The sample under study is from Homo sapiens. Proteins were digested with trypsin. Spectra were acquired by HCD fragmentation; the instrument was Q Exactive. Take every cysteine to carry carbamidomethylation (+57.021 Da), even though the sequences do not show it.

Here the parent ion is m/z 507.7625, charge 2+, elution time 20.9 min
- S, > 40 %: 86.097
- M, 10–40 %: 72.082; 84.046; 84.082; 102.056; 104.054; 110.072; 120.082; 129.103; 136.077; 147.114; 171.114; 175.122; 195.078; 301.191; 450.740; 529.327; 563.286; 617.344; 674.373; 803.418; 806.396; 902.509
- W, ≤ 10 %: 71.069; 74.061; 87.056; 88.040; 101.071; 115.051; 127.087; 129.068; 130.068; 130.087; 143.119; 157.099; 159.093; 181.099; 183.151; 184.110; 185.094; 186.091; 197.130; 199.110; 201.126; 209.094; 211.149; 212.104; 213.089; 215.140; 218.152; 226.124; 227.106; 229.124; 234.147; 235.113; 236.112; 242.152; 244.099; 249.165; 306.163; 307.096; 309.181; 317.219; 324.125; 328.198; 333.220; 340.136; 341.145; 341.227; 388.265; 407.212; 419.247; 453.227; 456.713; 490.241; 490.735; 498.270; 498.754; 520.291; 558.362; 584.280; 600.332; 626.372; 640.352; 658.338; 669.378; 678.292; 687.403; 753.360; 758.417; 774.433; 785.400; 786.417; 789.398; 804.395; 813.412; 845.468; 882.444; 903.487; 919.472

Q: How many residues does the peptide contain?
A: A total of 9 residues.

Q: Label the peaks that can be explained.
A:
175.12	y1 +R
306.16	y2 +M
419.25	y3 +L
520.29	y4 +T
617.34	y5 +P
309.18	y5++
674.37	y6 +G
803.42	y7 +E
450.74	y8++ +P
212.10	b2 +NP
341.15	b3 +E
600.33	y5-NH3
785.40	y7-H2O
882.44	y8-H2O
195.08	b2-NH3
324.13	b3-NH3
87.06	a1
184.11	a2
498.75	precursor-H2O++
74.06	immonium T
84.05	immonium E-H2O
86.10	immonium L/I
102.06	immonium E
104.05	immonium M

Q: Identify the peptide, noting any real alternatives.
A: NPEGPTLMR [almost certain, 99%]

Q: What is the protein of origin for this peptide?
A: Fatty acid synthase (FASN, P49327), residues 2225 to 2233.